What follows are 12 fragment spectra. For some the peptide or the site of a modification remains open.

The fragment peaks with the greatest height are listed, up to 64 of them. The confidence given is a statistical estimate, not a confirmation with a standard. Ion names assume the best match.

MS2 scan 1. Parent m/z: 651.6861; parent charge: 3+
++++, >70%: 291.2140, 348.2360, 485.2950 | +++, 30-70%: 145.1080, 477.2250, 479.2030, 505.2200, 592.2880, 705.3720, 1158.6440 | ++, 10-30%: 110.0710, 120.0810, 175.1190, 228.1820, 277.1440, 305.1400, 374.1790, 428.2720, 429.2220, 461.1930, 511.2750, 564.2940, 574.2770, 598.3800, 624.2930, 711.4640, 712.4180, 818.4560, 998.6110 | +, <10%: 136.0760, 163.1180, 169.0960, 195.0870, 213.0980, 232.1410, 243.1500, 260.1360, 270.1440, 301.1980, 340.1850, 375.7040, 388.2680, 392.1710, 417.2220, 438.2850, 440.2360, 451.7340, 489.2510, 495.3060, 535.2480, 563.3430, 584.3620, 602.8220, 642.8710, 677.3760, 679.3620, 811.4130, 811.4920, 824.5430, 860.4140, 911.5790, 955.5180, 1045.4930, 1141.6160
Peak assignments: 110.0710 imm. H | 120.0810 imm. F | 145.1080 cleaved tag | 232.1410 b1 | 243.1500 y3^2 | 291.2140 y1 | 340.1850 b6^2 | 375.7040 b7^2 | 417.2220 b8-H2O^2 | 428.2720 y2 | 440.2360 b3 | 485.2950 y3 | 489.2510 b10-H2O^2 | 511.2750 b4 | 584.3620 y4 | 679.3620 b6 | 712.4180 y6 | 811.4920 y7
Suggested sequence: [+144.1021]-SHAAPAATSGFVGAVGHK[+144.1021]
Assignment confidence: 99%
PTMs: an iTRAQ 4-plex tag on the N-terminus and an iTRAQ 4-plex tag on K18 | Calculated mass: 1952.0472 Da | Explained intensity: 35% | Observed mass: 1952.036 Da

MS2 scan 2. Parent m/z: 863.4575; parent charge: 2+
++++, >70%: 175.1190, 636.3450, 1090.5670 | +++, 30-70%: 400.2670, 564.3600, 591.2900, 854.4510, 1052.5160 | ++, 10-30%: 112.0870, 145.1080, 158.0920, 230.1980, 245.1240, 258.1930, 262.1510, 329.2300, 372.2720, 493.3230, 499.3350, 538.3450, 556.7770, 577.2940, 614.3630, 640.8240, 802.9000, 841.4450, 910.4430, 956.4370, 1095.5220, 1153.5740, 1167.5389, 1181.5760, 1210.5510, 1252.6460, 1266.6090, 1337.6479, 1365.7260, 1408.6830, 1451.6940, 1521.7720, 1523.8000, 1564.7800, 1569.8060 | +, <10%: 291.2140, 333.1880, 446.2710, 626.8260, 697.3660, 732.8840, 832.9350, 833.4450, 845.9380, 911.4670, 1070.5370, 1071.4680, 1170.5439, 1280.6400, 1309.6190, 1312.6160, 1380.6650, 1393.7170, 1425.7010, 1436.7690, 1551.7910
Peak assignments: 112.0870 imm. R-NH3 | 145.1080 cleaved tag | 158.0920 y1-NH3 | 175.1190 y1 | 230.1980 a1 | 245.1240 y2-NH3 | 258.1930 b1 | 262.1510 y2 | 329.2300 b2 | 333.1880 y3 | 372.2720 a3 | 400.2670 b3 | 446.2710 y4 | 499.3350 b4 | 636.3450 b5 | 854.4510 precursor-H2O^2 | 1090.5670 y10 | 1153.5740 a10 | 1181.5760 b10 | 1210.5510 y11-NH3 | 1252.6460 a11 | 1280.6400 b11 | 1309.6190 y12-NH3 | 1365.7260 a12 | 1380.6650 y13-NH3 | 1393.7170 b12 | 1451.6940 y14-NH3 | 1523.8000 a14 | 1551.7910 b14
Suggested sequence: [+144.1021]-LAAVDATMNQVLASR plus a sodium ion in place of a proton (+21.982 Da), site not determined
Assignment confidence: 90%
Observed mass: 1724.900 Da

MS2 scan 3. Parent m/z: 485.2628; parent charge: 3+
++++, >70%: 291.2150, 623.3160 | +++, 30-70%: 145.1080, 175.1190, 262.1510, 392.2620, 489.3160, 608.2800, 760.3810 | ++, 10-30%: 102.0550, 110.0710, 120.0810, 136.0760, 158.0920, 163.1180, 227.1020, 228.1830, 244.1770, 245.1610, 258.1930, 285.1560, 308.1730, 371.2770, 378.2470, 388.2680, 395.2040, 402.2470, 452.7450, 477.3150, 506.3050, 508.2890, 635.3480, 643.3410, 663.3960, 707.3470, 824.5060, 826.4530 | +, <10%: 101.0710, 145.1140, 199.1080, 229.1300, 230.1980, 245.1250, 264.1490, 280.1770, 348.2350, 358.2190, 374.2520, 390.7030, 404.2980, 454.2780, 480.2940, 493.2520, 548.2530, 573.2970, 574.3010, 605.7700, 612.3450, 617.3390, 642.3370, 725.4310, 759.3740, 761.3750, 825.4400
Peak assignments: 102.0550 imm. E | 136.0760 imm. Y | 145.1080 cleaved tag | 245.1610 y3^2 | 280.1770 a1 | 291.2150 y1 | 308.1730 b1 | 374.2520 y2-H2O | 392.2620 y2 | 395.2040 b2 | 480.2940 a3 | 489.3160 y3 | 508.2890 b3 | 623.3160 b4
Suggested sequence: [+144.1021]-YSLDPENPTK[+144.1021] isolated at M+2
Assignment confidence: 99%
PTMs: an iTRAQ 4-plex tag on the N-terminus and an iTRAQ 4-plex tag on K10 | Calculated mass: 1450.7547 Da | Explained intensity: 37% | Observed mass: 1452.767 Da (M+2 peak)

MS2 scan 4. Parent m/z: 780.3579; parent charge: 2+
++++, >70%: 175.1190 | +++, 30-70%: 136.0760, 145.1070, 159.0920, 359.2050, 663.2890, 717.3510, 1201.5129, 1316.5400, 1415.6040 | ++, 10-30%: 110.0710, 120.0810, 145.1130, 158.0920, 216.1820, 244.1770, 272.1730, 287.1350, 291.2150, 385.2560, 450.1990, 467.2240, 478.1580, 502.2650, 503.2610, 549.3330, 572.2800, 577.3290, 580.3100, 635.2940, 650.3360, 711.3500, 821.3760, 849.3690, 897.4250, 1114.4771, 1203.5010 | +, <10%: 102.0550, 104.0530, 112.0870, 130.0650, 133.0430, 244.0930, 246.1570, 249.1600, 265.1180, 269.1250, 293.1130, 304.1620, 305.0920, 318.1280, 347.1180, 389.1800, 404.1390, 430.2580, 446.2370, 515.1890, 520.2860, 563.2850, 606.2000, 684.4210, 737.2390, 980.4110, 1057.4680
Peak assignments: 102.0550 imm. E | 104.0530 imm. M | 112.0870 imm. R-NH3 | 133.0430 imm. C(cam) | 136.0760 imm. Y | 158.0920 y1-NH3 | 159.0920 imm. W | 175.1190 y1 | 216.1820 a1 | 244.1770 b1 | 265.1180 internal YE-CO | 287.1350 y2-NH3 | 293.1130 internal YE | 304.1620 y2 | 305.0920 internal SGC[+57.0215] | 318.1280 internal WM | 347.1180 internal C[+57.0215]W | 359.2050 b2 | 404.1390 internal GC[+57.0215]W | 446.2370 b3 | 450.1990 y3-NH3 | 467.2240 y3 | 478.1580 internal C[+57.0215]WM | 503.2610 b4 | 563.2850 y4-NH3 | 580.3100 y4 | 635.2940 a5 | 663.2890 b5 | 711.3500 y5 | 821.3760 a6 | 849.3690 b6 | 897.4250 y6 | 980.4110 b7 | 1057.4680 y7 | 1114.4771 y8 | 1201.5129 y9 | 1316.5400 y10
Suggested sequence: [+144.1021]-VDSGC[+57.0215]WMLYER
Assignment confidence: 99%
PTMs: an iTRAQ 4-plex tag on the N-terminus and carbamidomethylation on C5 | Calculated mass: 1558.7030 Da | Explained intensity: 62% | Observed mass: 1558.701 Da

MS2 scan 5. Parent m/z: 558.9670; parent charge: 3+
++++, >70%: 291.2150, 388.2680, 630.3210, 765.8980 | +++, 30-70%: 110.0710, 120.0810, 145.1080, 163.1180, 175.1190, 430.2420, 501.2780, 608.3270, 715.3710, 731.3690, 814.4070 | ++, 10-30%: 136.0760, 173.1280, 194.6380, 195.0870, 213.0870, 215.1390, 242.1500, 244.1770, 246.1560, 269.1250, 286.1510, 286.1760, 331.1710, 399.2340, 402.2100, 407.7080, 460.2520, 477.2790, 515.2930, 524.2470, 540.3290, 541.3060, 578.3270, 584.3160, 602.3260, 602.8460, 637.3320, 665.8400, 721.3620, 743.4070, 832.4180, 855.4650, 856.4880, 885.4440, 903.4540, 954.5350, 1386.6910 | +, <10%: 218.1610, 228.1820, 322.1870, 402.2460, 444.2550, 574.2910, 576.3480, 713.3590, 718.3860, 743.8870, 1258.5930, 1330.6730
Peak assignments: none
Suggested sequence: unassigned
Observed mass: 1673.879 Da

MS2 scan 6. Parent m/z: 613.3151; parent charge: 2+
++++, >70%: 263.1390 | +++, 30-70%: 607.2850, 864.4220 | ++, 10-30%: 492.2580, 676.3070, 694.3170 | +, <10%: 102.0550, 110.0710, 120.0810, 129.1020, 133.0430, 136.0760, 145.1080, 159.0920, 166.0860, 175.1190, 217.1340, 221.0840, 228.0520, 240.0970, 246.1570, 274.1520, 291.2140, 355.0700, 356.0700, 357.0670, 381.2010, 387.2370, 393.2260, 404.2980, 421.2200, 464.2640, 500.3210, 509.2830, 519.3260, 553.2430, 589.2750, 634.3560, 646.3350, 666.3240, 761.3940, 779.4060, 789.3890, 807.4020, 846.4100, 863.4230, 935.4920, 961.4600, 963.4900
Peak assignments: 102.0550 imm. E | 120.0810 imm. F | 145.1080 cleaved tag | 166.0860 y1 | 246.1570 a1 | 263.1390 y2 | 274.1520 b1 | 393.2260 a2 | 421.2200 b2 | 464.2640 a3 | 492.2580 b3 | 589.2750 b4-H2O | 607.2850 b4 | 666.3240 a5 | 676.3070 b5-H2O | 694.3170 b5 | 779.4060 a6 | 789.3890 b6-H2O | 807.4020 b6 | 846.4100 b7-H2O | 864.4220 b7 | 935.4920 a8 | 963.4900 b8
Suggested sequence: [+144.1021]-EFADSLGVPF
Assignment confidence: 99%
PTMs: an iTRAQ 4-plex tag on the N-terminus | Calculated mass: 1224.6148 Da | Explained intensity: 83% | Observed mass: 1224.616 Da

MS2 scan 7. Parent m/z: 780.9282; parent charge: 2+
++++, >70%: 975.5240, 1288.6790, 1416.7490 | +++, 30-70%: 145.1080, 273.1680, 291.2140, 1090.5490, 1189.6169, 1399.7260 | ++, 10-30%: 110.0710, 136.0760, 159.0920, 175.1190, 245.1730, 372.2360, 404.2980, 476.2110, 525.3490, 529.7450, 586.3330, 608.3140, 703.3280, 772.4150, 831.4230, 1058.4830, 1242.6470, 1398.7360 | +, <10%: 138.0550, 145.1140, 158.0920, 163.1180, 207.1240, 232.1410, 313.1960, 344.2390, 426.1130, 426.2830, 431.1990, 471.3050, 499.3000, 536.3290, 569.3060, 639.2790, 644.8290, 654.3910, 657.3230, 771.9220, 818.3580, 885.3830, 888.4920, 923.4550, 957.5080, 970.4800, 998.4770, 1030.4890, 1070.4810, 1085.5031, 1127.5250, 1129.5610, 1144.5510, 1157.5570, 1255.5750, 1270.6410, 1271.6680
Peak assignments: 136.0760 imm. Y | 145.1080 cleaved tag | 245.1730 a1 | 273.1680 b1 | 291.2140 y1 | 344.2390 a2 | 372.2360 b2 | 404.2980 y2 | 471.3050 b3 | 569.3060 b4-NH3 | 586.3330 b4 | 654.3910 y4 | 771.9220 precursor-H2O^2 | 772.4150 precursor-NH3^2 | 888.4920 y6 | 957.5080 y7-H2O | 975.5240 y7 | 1030.4890 a8 | 1058.4830 b8 | 1090.5490 y8 | 1129.5610 a9 | 1157.5570 b9 | 1189.6169 y9 | 1242.6470 a10 | 1270.6410 b10 | 1271.6680 y10-NH3 | 1288.6790 y10
Suggested sequence: [+144.1021]-QVVDSAYEVIK[+144.1021] + a sodium ion in place of a proton (+21.982 Da) (site open)
Assignment confidence: 90%
Observed mass: 1559.842 Da

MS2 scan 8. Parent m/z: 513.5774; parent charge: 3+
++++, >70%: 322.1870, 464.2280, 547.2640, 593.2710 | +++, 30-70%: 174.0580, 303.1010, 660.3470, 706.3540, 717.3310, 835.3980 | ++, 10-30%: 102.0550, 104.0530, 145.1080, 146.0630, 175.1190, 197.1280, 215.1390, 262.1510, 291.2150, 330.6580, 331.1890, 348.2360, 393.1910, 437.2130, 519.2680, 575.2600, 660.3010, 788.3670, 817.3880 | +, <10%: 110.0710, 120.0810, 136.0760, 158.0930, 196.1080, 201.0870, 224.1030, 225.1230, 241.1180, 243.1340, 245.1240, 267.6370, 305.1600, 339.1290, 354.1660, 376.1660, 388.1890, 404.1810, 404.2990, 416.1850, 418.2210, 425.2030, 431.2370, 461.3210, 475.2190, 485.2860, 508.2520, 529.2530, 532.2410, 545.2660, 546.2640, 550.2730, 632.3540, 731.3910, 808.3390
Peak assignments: 102.0550 imm. E | 120.0810 imm. F | 145.1080 cleaved tag | 158.0930 y1-NH3 | 175.1190 y1 | 305.1600 y2-NH3 | 322.1870 y2 | 331.1890 b1 | 376.1660 y6^2 | 418.2210 b2 | 437.2130 y3 | 508.2520 y4 | 519.2680 a3 | 529.2530 b3-H2O | 547.2640 b3 | 632.3540 a4 | 660.3470 b4 | 731.3910 b5 | 808.3390 y7
Suggested sequence: [+144.1021]-WSELAGC[+57.0215]T[-18.0106]ADFR
Assignment confidence: 90%
PTMs: an iTRAQ 4-plex tag on the N-terminus, carbamidomethylation on C7 and dehydration on T8 | Calculated mass: 1537.7105 Da | Explained intensity: 33% | Observed mass: 1537.710 Da

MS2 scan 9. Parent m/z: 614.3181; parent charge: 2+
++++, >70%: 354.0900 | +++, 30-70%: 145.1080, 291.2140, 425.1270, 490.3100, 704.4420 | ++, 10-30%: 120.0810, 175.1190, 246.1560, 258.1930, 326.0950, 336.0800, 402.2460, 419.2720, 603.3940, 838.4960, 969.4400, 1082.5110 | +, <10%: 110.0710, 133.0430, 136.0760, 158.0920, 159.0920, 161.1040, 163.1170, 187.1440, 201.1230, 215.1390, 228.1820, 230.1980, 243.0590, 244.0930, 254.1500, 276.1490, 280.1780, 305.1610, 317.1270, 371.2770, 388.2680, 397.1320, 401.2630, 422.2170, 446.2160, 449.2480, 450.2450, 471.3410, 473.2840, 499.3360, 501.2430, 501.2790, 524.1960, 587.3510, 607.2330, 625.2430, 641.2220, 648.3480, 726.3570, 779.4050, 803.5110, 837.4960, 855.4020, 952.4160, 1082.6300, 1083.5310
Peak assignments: 120.0810 imm. F | 145.1080 cleaved tag | 158.0920 y1-NH3 | 175.1190 y1 | 230.1980 a1 | 258.1930 b1 | 305.1610 y2-NH3 | 450.2450 y3 | 473.2840 a3 | 501.2790 b3 | 648.3480 b4 | 726.3570 y5 | 855.4020 y6 | 952.4160 y7-NH3 | 969.4400 y7
Suggested sequence: [+144.1021]-INEFEQFR isolated at M+1
Assignment confidence: 90%
PTMs: an iTRAQ 4-plex tag on the N-terminus | Calculated mass: 1225.6213 Da | Explained intensity: 20% | Observed mass: 1226.622 Da (M+1 peak)

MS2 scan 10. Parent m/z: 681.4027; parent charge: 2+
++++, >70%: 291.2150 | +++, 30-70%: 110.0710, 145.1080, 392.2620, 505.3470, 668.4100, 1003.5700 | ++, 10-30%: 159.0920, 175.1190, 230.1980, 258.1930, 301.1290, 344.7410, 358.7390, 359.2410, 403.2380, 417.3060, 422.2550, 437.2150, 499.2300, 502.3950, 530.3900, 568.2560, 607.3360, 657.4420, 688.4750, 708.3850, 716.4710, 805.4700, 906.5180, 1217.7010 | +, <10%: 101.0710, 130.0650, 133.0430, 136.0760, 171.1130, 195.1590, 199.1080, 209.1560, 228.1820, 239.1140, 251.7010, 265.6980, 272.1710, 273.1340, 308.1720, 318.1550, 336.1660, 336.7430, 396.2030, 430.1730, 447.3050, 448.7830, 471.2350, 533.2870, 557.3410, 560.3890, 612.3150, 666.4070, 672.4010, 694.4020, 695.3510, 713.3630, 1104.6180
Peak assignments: 110.0710 imm. H | 136.0760 imm. Y | 145.1080 cleaved tag | 171.1130 internal TP-CO | 199.1080 internal TP | 230.1980 a1 | 239.1140 internal TH | 258.1930 b1 | 273.1340 internal HY-CO | 291.2150 y1 | 301.1290 internal HY | 318.1550 internal PTH-H2O | 336.1660 internal PTH | 359.2410 b2 | 392.2620 y2 | 403.2380 y5^2 | 437.2150 internal TPTH | 499.2300 internal PTHY | 505.3470 y3 | 557.3410 b4 | 612.3150 internal PTHYL | 666.4070 a5 | 668.4100 y4 | 672.4010 precursor-H2O^2 | 694.4020 b5 | 713.3630 internal PTHYLT | 805.4700 y5 | 906.5180 y6 | 1003.5700 y7 | 1104.6180 y8
Suggested sequence: [+144.1021]-LTPTHYLTK[+144.1021]
Assignment confidence: 99%
PTMs: an iTRAQ 4-plex tag on the N-terminus and an iTRAQ 4-plex tag on K9 | Calculated mass: 1360.7958 Da | Explained intensity: 62% | Observed mass: 1360.791 Da

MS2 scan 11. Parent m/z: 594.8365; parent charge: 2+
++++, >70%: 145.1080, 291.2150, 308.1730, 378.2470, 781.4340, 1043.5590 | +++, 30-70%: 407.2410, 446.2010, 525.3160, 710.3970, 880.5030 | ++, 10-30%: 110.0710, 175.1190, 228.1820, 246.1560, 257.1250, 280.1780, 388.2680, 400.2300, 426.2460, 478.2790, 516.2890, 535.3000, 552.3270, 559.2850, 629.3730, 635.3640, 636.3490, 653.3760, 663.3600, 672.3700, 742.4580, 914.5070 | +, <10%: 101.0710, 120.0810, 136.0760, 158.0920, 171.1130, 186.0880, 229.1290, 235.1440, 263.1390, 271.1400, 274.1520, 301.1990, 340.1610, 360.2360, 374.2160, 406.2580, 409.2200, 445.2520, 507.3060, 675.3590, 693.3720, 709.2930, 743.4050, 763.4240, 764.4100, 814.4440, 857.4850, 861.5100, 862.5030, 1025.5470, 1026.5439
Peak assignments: 101.0710 imm. Q | 145.1080 cleaved tag | 158.0920 y1-NH3 | 175.1190 y1 | 229.1290 y2-NH3 | 246.1560 y2 | 274.1520 b1 | 374.2160 y3 | 445.2520 y4 | 446.2010 b3 | 516.2890 y5 | 559.2850 b4 | 629.3730 y6 | 672.3700 b5 | 742.4580 y7 | 743.4050 b6 | 814.4440 b7 | 857.4850 y8 | 914.5070 y9
Suggested sequence: [+144.1021]-EGDLLAAQAR isolated at M+1
Assignment confidence: 90%
PTMs: an iTRAQ 4-plex tag on the N-terminus | Calculated mass: 1186.6428 Da | Explained intensity: 26% | Observed mass: 1187.658 Da (M+1 peak)
Likely co-fragmented peptide: [+144.1021]-YVAGQFSK[+144.1021]/2 at m/z 594.34, with 291.2150 y1 | 378.2470 y2 | 407.2410 b2 | 478.2790 b3 | 525.3160 y3 | 535.3000 b4 | 653.3760 y4 | 663.3600 b5 | 710.3970 y5 | 781.4340 y6 | 880.5030 y7

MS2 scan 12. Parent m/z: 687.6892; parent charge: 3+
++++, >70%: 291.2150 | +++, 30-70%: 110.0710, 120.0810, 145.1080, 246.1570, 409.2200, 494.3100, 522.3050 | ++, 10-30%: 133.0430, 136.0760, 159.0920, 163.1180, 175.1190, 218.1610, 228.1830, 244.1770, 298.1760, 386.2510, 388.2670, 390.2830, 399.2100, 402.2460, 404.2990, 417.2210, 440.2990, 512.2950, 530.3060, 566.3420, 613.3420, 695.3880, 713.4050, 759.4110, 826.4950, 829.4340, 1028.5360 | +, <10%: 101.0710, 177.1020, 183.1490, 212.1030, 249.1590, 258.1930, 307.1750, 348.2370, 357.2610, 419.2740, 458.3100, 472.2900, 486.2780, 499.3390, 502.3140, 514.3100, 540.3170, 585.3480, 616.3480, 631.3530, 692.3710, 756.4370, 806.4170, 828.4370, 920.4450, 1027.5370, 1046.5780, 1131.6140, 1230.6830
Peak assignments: 101.0710 imm. Q | 120.0810 imm. F | 133.0430 imm. C(cam) | 145.1080 cleaved tag | 291.2150 y1 | 399.2100 b3-H2O | 402.2460 y2-NH3 | 417.2210 b3 | 419.2740 y2 | 502.3140 a4 | 512.2950 b4-H2O | 530.3060 b4 | 566.3420 y3 | 613.3420 b5-H2O | 631.3530 b5 | 695.3880 y4 | 759.4110 b6 | 806.4170 y5-NH3 | 1027.5370 y7 | 1028.5360 y7 13C
Suggested sequence: [+144.1021]-GNTLTQC[+57.0215]LGFQEFQK[+144.1021] isolated at M+2
Assignment confidence: 99%
PTMs: an iTRAQ 4-plex tag on the N-terminus, carbamidomethylation on C7 and an iTRAQ 4-plex tag on K15 | Calculated mass: 2058.0448 Da | Explained intensity: 39% | Observed mass: 2060.046 Da (M+2 peak)

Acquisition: This sample is of Mus musculus origin. Sample conditions: material: sperm; itraq mix: Cmtm4 knockout and wild type. Enzyme: trypsin. Mass spectrometer: Q Exactive.